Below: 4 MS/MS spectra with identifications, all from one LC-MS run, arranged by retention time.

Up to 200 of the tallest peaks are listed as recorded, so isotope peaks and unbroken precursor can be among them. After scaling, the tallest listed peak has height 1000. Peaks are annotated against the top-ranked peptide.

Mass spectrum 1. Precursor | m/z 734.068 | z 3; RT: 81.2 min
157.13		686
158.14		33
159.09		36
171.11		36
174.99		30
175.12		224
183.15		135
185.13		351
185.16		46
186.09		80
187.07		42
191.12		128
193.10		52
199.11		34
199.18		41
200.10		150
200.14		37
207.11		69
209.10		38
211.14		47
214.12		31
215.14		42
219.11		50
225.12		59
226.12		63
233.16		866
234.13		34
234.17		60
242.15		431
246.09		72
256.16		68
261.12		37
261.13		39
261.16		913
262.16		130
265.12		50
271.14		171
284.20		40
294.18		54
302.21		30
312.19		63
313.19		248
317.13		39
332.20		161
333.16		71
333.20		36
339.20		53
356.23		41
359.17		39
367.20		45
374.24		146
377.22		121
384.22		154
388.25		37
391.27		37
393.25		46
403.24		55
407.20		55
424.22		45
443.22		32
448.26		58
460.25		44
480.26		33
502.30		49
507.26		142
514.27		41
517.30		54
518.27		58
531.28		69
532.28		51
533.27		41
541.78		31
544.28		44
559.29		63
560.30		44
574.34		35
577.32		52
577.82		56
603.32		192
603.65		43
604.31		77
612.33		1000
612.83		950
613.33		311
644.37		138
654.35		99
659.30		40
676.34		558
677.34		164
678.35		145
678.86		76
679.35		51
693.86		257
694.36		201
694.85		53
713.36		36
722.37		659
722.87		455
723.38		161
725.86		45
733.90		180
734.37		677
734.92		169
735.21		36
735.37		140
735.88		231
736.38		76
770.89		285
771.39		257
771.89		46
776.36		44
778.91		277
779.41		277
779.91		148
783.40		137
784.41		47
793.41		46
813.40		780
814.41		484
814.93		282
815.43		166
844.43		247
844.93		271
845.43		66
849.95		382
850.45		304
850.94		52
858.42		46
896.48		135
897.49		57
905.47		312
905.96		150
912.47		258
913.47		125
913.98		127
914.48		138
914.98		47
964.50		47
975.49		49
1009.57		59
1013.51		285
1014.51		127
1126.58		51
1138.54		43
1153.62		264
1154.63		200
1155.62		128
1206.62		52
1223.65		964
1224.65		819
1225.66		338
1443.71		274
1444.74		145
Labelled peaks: 612.33 = y12++, 1223.65 = y12, 612.83 = y12++ iso1, 261.16 = b2, 233.16 = a2, 1224.65 = y12 iso1, 813.40 = y8, 157.13 = internal-AI-CO, 722.37 = y14++, 676.34 = y7, 722.87 = y14++ iso1, 242.15 = internal-IQ, 849.95 = y17++, 185.13 = internal-AI, 1225.66 = y12 iso2, 905.47 = y18-NH3++, 613.33 = y12++ iso2, 850.45 = y17++ iso1, 1013.51 = y10, 779.41 = y15++ iso1, 778.91 = y15++, 1443.71 = y14, 912.47 = y9, 693.86 = y13++, 313.19 = internal-IQA, 175.12 = y1, 694.36 = y13++ iso1, 603.32 = y12-H2O++, 271.14 = internal-QAA, 677.34 = y7 iso1, 723.38 = y14++ iso2, 384.22 = internal-IQAA, 200.10 = internal-QA, 905.96 = y18-NH3++ iso1, 779.91 = y15++ iso2, 374.24 = b3, 507.26 = y10++, 914.48 = y9 iso2, 644.37 = b6, 183.15 = internal-PL-CO, 262.16 = b2 iso1, 913.47 = y9 iso1, 186.09 = internal-GQ, 256.16 = internal-AAI, 312.19 = internal-PLT, 234.17 = a2 iso1, 518.27 = y5, 407.20 = y8++, 294.18 = internal-PLT-H2O, 1206.62 = y12-NH3, 1126.58 = y11, 502.30 = b4, 211.14 = internal-PL, 215.14 = internal-LT, 356.23 = b3-H2O, 659.30 = y7-NH3, 261.12 = internal-YP, 171.11 = internal-IG, 713.36 = y14-H2O++, 158.14 = internal-AI-CO iso1
Peptide: FLIQAAIGYPLTVHGTGGQTR - 99%
Modified residues: none
Elemental formula: C100H158N28O28
Source protein: UDP-sulfoquinovose synthase (Pden_2811, A1B5V1)
Organism: Paracoccus denitrificans
Stretches of unproven order: F1-L2, G15-T16, G17-T20

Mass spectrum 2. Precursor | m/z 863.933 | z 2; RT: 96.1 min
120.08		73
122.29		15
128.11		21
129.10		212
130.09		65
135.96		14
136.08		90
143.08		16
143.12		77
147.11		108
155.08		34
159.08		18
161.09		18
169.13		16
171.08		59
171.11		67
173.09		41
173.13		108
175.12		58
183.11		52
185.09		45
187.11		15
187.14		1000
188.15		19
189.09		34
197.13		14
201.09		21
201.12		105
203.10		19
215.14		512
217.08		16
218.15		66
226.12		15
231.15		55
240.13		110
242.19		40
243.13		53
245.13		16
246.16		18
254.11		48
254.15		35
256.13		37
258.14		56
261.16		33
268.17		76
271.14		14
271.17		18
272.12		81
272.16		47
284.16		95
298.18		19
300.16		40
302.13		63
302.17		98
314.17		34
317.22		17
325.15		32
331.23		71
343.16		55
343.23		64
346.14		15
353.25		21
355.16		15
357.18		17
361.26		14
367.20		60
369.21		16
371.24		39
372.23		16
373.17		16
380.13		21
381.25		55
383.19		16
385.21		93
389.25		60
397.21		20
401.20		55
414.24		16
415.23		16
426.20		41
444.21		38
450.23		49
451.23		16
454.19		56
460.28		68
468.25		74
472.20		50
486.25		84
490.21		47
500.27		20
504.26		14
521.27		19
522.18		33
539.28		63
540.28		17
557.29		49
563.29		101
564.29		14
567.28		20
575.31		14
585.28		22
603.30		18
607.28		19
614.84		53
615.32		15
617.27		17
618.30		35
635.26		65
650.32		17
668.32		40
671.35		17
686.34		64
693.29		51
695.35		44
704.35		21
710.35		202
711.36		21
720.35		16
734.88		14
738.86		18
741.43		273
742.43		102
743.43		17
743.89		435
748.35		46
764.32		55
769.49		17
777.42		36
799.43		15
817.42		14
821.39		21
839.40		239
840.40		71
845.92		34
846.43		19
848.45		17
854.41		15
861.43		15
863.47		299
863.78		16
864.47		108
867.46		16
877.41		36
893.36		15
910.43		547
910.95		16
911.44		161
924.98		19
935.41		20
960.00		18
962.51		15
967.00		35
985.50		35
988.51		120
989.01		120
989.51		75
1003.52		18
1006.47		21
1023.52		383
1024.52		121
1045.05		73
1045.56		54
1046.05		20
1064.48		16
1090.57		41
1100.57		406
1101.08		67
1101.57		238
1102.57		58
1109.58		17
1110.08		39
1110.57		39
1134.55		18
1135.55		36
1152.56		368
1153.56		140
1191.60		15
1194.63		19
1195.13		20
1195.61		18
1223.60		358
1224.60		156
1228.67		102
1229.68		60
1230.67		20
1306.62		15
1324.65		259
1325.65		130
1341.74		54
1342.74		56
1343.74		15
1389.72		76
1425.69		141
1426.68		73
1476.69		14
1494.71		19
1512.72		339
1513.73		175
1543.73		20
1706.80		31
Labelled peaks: 187.14 = a2, 910.43 = y8, 215.14 = b2, 1023.52 = y9, 1152.56 = y10, 1223.60 = y11, 1512.72 = y14, 1324.65 = y12, 839.40 = y7, 129.10 = y1-H2O, 710.35 = y6, 1513.73 = y14 iso1, 911.44 = y8 iso1, 1224.60 = y11 iso1, 1425.69 = y13, 1153.56 = y10 iso1, 1325.65 = y12 iso1, 1024.52 = y9 iso1, 147.11 = y1, 201.12 = y2-NH3, 563.29 = y5, 302.17 = b3, 284.16 = b3-H2O, 385.21 = b4-H2O, 486.25 = b5-H2O, 120.08 = F immonium, 331.23 = y3, 840.40 = y7 iso1, 460.28 = y4, 218.15 = y2, 130.09 = y1-NH3, 686.34 = b7-H2O, 302.13 = internal-TAE, 171.08 = internal-ST-H2O, 243.13 = internal-EL, 557.29 = b6-H2O, 748.35 = y14-NH3++, 185.09 = internal-TT-H2O, 173.09 = internal-TA, 314.17 = internal-AEL, 189.09 = internal-ST, 155.08 = internal-TA-H2O, 380.13 = internal-EFC, 711.36 = y6 iso1, 704.35 = b7, 821.39 = y7-H2O, 201.09 = internal-AE, 1494.71 = y14-H2O, 188.15 = a2 iso1, 203.10 = internal-TT, 1134.55 = y10-H2O, 603.30 = y11-H2O++, 161.09 = internal-ST-CO, 346.14 = internal-CEL, 504.26 = b5, 197.13 = b2-H2O, 575.31 = b6, 564.29 = y5 iso1, 817.42 = b8
Peptide: TLSTTAELAEFCELAK - 90%
Source protein: Ribonuclease D (rnd, A1B391)
Organism: Paracoccus denitrificans
Likely interfering peptide: VTGLELGADDYIIKPFDPAEVVAR/3 at m/z 863.46, with 175.12 = y1, 246.16 = y2, 258.14 = b3, 741.43 = y7, 1003.52 = y9, 1100.57 = y10, 1228.67 = y11, 1341.74 = y12

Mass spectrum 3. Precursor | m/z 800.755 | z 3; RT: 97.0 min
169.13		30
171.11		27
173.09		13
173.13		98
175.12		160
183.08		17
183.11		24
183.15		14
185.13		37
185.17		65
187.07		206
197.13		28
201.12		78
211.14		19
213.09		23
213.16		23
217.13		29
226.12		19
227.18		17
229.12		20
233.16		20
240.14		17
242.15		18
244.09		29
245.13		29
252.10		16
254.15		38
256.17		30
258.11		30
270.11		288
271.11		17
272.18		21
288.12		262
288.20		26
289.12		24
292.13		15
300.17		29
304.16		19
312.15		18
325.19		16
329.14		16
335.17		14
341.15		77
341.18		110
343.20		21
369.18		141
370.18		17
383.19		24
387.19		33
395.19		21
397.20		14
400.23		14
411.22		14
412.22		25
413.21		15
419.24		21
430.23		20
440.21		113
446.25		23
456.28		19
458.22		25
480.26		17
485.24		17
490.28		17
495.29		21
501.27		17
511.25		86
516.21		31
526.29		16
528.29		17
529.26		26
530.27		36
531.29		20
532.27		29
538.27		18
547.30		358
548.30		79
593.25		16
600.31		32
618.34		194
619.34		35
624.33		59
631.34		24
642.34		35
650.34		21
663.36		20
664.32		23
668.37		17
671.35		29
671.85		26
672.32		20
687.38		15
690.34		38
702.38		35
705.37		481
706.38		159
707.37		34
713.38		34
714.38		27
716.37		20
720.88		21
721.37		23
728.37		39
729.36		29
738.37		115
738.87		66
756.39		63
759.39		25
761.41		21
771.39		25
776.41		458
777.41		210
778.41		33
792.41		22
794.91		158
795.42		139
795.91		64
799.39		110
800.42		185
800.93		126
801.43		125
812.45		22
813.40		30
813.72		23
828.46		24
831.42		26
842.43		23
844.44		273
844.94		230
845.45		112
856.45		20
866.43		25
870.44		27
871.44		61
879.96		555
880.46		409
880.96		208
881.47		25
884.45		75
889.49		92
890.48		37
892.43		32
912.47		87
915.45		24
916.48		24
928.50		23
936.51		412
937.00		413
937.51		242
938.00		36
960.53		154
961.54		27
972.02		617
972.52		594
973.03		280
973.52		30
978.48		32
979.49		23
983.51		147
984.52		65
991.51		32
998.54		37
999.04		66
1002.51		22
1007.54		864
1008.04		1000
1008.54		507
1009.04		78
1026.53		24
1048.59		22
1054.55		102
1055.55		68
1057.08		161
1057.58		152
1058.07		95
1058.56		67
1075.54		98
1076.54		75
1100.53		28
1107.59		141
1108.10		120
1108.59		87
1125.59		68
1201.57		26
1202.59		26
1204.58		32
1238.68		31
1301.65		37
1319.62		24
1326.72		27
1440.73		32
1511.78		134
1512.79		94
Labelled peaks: 1008.04 = y20++ iso1, 1007.54 = y20++, 972.02 = y19++, 972.52 = y19++ iso1, 879.96 = y17++, 1008.54 = y20++ iso2, 705.37 = y7, 776.41 = y8, 937.00 = y18++ iso1, 936.51 = y18++, 880.46 = y17++ iso1, 547.30 = y5, 270.11 = b3-H2O, 973.03 = y19++ iso2, 844.44 = y16++, 288.12 = b3, 937.51 = y18++ iso2, 844.94 = y16++ iso1, 777.41 = y8 iso1, 880.96 = y17++ iso2, 187.07 = b2, 618.34 = y6, 1057.08 = y21++, 175.12 = y1, 706.38 = y7 iso1, 794.91 = y15++, 960.53 = y10, 1057.58 = y21++ iso1, 1107.59 = y22++, 369.18 = b4-H2O, 795.42 = y15++ iso1, 1511.78 = b15, 1108.10 = y22++ iso1, 738.37 = y14++, 440.21 = b5-H2O, 845.45 = y16++ iso2, 1075.54 = y11, 173.13 = internal-TV-CO, 1058.07 = y21++ iso2, 1512.79 = b15 iso1, 889.49 = y9, 1108.59 = y22++ iso2, 511.25 = b6-H2O, 548.30 = y5 iso1, 201.12 = internal-TV, 1009.04 = y20++ iso3, 1076.54 = y11 iso1, 999.04 = y20-H2O++ iso1, 738.87 = y14++ iso1, 185.17 = internal-VI-CO, 795.91 = y15++ iso2, 756.39 = b15++, 871.44 = y17-NH3++, 624.33 = b7-H2O, 890.48 = y9 iso1, 185.13 = internal-AL, 998.54 = y20-H2O++, 530.27 = y5-NH3, 619.34 = y6 iso1, 642.34 = b7, 713.38 = b8, 707.37 = y7 iso2, 778.41 = y8 iso2, 387.19 = b4, 1440.73 = b14, 991.51 = b21++, 1204.58 = y12, 516.21 = internal-RDED, 256.17 = internal-AAL, 973.52 = y19++ iso3, 217.13 = internal-ML-CO, 245.13 = internal-ML, 961.54 = y10 iso1, 714.38 = b8 iso1, 171.11 = internal-VA, 529.26 = b6, 288.20 = y2, 881.47 = y17++ iso3, 458.22 = b5, 759.39 = y8-NH3, 289.12 = b3 iso1, 1319.62 = y13, 183.11 = internal-TV-H2O, 213.16 = internal-VI, 812.45 = b9, 343.20 = internal-TVAA, 720.88 = b14++, 419.24 = y3, 663.36 = b13++, 242.15 = internal-VAA, 501.27 = a6, 490.28 = y4, 271.11 = b3-H2O iso1, 370.18 = b4-H2O iso1
Peptide: GETVAALAVIRDEDALASAGAMLR - 99%
Modified residues: none
Elemental formula: C101H174N30O35S
Source protein: Uncharacterized protein (Pden_0427, A1AZ47)
Organism: Paracoccus denitrificans
Stretches of unproven order: G1-E2

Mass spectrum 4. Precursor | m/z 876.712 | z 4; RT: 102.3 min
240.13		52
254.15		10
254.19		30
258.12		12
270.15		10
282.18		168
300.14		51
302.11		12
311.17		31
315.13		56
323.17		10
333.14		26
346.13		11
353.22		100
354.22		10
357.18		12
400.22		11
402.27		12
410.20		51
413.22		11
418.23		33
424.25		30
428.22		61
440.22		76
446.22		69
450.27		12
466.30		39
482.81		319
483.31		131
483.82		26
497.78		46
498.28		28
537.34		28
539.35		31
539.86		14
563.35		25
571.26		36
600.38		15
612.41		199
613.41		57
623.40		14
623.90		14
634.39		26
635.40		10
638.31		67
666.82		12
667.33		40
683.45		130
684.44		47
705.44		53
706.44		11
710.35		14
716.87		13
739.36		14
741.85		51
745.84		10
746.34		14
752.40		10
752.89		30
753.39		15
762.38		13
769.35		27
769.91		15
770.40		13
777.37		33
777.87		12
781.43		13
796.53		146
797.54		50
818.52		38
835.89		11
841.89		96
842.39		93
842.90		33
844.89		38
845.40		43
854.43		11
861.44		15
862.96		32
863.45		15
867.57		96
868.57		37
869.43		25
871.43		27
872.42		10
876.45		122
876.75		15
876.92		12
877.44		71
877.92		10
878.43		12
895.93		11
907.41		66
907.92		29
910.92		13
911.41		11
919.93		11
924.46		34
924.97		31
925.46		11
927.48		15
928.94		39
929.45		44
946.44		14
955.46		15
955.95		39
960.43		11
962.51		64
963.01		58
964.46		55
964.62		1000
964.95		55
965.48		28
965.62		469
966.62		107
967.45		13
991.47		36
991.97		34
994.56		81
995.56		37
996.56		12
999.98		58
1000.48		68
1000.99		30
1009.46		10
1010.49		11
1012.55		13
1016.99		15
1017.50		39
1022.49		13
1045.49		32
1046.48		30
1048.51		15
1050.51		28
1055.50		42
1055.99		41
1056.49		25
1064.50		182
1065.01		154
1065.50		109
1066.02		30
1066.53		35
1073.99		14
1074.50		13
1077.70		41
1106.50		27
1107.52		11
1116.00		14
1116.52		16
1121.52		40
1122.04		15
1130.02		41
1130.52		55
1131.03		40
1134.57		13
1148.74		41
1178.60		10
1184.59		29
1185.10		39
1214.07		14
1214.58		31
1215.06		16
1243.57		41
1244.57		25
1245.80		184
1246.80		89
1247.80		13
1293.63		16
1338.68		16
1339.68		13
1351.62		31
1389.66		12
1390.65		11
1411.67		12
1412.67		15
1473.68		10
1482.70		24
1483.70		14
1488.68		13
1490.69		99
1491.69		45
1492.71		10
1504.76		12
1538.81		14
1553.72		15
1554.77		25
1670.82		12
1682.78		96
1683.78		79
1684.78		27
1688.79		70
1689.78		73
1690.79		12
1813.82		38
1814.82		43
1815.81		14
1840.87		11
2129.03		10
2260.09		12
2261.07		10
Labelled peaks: 964.62 = y10, 965.62 = y10 iso1, 482.81 = y10++, 612.41 = y6, 1245.80 = y13, 1064.50 = b20++, 282.18 = internal-PAL, 1065.01 = b20++ iso1, 796.53 = y8, 483.31 = y10++ iso1, 683.45 = y7, 1065.50 = b20++ iso2, 966.62 = y10 iso2, 353.22 = internal-ALPA, 1490.69 = b13, 867.57 = y9, 1246.80 = y13 iso1, 440.22 = internal-PAAAE, 1688.79 = b15, 446.22 = b5, 1000.48 = b19++ iso1, 428.22 = b5-H2O, 999.98 = b19++, 613.41 = y6 iso1, 964.95 = b18++ iso1, 964.46 = b18++, 1130.52 = b21++ iso1, 240.13 = internal-PAA, 300.14 = internal-MPA, 797.54 = y8 iso1, 684.44 = y7 iso1, 1491.69 = b13 iso1, 929.45 = b17++ iso1, 845.40 = b15++ iso1, 1055.50 = b20-H2O++, 1148.74 = y12, 1130.02 = b21++, 1077.70 = y11, 1055.99 = b20-H2O++ iso1, 1131.03 = b21++ iso2, 928.94 = b17++, 955.95 = b18-NH3++, 466.30 = internal-PIAAL, 844.89 = b15++, 868.57 = y9 iso1, 991.47 = b19-NH3++, 571.26 = internal-PAAAEM, 991.97 = b19-NH3++ iso1, 418.23 = a5, 311.17 = internal-PAAA, 539.35 = y11++, 1214.58 = b23++ iso1, 1000.99 = b19++ iso2, 1106.50 = b10, 483.82 = y10++ iso2, 333.14 = internal-SSSA, 563.35 = internal-PALPAI, 1056.49 = b20-H2O++ iso2, 955.46 = b18-H2O++, 539.86 = y11++ iso1, 1214.07 = b23++, 623.90 = y13++ iso1, 623.40 = y13++, 1247.80 = y13 iso2, 402.27 = y4, 1389.66 = b12, 357.18 = b4-H2O, 1390.65 = b12 iso1, 919.93 = b17-H2O++, 835.89 = b15-H2O++, 413.22 = internal-MPAL, 1473.68 = b13-NH3, 354.22 = internal-ALPA iso1, 270.15 = b3-H2O
Peptide: LSSSAPEYDRPWTPTPAAAEMPALPAIAPIAALK - 90%
Modified residues: none
Elemental formula: C160H251N39O47S
Source protein: Phosphoribosylformylglycinamidine synthase subunit PurL (purL, A1B943)
Organism: Paracoccus denitrificans
Stretches of unproven order: L1-A5, P6-R10, P11-W12, P14-T15, P16-A17, P29-I30, A31-K34

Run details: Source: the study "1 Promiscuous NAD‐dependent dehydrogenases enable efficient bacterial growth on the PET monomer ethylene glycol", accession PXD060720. organism=Paracoccus denitrificans SD1. Cell pellets lysed in detergent with heat and sonication, reduced (TCEP), alkylated (iodoacetamide), SP3 cleanup and tryptic digest, C18 desalting; nanoLC C18 reversed-phase, Orbitrap, data-independent acquisition. Conditions of this sample: material: cells. Proteins were cut into peptides with trypsin. Acquired on Orbitrap Exploris 480 with HCD.